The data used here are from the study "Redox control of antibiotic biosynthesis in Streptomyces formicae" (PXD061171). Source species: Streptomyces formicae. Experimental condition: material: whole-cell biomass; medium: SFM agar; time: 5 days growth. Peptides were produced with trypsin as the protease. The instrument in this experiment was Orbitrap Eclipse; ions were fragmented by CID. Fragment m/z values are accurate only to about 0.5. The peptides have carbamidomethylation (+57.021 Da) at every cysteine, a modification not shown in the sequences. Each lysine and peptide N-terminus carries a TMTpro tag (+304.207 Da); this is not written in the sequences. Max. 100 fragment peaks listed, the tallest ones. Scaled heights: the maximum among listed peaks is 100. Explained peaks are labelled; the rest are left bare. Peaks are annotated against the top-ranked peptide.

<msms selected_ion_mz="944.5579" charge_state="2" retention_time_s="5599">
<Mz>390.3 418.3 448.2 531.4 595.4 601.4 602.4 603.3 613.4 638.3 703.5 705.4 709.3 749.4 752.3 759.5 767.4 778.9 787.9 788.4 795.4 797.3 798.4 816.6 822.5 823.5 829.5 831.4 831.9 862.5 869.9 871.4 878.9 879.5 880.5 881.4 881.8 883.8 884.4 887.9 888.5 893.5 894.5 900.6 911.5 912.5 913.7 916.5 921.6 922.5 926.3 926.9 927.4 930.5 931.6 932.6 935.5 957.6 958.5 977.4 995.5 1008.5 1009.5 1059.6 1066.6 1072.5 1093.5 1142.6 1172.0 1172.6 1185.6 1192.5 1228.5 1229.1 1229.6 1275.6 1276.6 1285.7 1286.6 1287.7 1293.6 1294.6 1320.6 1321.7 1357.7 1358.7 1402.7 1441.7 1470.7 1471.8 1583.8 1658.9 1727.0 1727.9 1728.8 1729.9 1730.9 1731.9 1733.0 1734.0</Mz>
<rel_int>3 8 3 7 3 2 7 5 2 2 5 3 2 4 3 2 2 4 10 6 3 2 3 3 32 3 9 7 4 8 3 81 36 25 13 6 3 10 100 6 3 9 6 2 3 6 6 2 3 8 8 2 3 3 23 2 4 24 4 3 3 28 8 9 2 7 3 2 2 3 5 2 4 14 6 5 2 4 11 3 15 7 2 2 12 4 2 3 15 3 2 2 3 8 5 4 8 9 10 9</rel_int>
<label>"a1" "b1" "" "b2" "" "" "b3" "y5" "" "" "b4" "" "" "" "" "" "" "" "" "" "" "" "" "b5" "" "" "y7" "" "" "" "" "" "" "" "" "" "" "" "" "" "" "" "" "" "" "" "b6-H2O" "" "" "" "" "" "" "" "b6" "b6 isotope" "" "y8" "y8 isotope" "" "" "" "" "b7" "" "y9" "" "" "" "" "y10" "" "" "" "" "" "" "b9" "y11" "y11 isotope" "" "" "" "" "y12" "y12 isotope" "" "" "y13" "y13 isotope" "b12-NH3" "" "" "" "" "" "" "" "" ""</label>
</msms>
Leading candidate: LLATLDQPETLTLR
Confidence in the match: 0.99
Modified residues: only the fixed ones
Chemical formula: C78[13C]7H147N19[15N]2O26
Calculated monoisotopic mass: 1887.1002 Da
Precursor error: +0.6 ppm
Explained intensity: 22%
Residues the ladder does not order: P8-E9, T10-R14